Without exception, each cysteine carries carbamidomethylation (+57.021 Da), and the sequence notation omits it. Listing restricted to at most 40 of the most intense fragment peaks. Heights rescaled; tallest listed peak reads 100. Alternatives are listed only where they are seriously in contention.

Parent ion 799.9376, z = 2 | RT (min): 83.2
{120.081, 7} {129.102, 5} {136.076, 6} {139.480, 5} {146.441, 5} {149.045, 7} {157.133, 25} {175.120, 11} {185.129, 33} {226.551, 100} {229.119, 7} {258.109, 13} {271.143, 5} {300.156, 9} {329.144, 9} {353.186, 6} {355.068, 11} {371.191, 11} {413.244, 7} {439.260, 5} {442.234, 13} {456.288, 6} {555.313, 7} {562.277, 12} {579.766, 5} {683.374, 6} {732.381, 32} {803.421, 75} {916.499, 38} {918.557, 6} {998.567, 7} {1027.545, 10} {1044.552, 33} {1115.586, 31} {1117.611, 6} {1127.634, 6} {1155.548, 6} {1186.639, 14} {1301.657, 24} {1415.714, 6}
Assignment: ALLDAAQIAGLNCLR
Reliability: 0.99
Mods: only the fixed ones; Formula: C68H119N21O21S; Error: -0.2 ppm; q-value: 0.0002; Source protein: Heat shock protein 70 (FOMPIDRAFT_1025113, S8DVH0); Residues: 155-169; Neutral mass: 1597.861 Da; Stretches of unproven order: A1-L2, G10-L11, N12-L14
Peaks accounted for:
* 157.133 = a2
* 175.120 = y1
* 185.129 = b2
* 229.119 = int LD
* 258.109 = int DAA
* 300.156 = int LDA
* 371.191 = int LDAA
* 413.244 = b4
* 555.313 = b6
* 562.277 = y4
* 683.374 = b7
* 732.381 = y6
* 803.421 = y7
* 916.499 = y8
* 1027.545 = y9-NH3
* 1044.552 = y9
* 1115.586 = y10
* 1186.639 = y11
* 1301.657 = y12

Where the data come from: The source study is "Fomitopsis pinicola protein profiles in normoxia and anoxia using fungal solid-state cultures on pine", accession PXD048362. The sample was prepared from Fomitopsis pinicola. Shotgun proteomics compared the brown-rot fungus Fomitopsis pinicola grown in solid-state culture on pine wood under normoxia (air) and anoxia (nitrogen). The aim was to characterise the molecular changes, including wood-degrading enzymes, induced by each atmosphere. Proteins were proteolysed with trypsin. What were the spectra measured on? Orbitrap Exploris 480.